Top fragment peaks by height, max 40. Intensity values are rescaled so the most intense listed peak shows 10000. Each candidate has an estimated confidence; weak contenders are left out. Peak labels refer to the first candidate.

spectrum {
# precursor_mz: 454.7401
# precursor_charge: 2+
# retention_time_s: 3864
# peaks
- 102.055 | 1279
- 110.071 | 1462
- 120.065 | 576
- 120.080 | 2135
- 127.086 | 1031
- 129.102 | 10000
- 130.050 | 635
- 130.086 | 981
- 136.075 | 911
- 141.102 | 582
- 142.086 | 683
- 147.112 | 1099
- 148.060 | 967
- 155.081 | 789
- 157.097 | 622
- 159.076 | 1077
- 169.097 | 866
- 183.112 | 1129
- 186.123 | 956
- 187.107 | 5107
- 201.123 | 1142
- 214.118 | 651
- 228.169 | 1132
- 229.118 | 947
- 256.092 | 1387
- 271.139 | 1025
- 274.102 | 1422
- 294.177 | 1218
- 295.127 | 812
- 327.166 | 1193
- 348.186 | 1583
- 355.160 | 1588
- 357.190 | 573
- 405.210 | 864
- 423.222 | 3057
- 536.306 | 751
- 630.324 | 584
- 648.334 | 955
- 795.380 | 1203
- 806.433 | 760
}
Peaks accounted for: 102.055 (imm(E)), 120.080 (imm(F)), 130.050 (y1-H2O), 148.060 (y1), 201.123 (a2), 229.118 (b2), 256.092 (int(DGT-H2O)), 274.102 (int(DGT)), 295.127 (y2), 405.210 (y3-H2O), 423.222 (y3), 795.380 (y7)
Peptide: IDGTVKFE
Estimated probability: 0.99
Modified residues: none
Formula: C41H65N9O14
Precursor mass error: +0.6 ppm
Explained intensity: 28%
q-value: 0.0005
Protein match: Large ribosomal subunit protein bL27 (rpmA, P05657)
Taxon: Bacillus subtilis
Observed mass: 907.466 Da
Specificity: one end was not made by the enzyme
Order taken from the database: G3-V5

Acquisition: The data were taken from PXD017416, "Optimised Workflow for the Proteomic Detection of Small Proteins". Sample organism: Bacillus subtilis subsp. subtilis str. 168. Experimental condition: strain: 168 trp+; material: cells (intracellular proteins); extract: Lys-C digest; method: Q Exactive, HCD. Precursors were fragmented using HCD.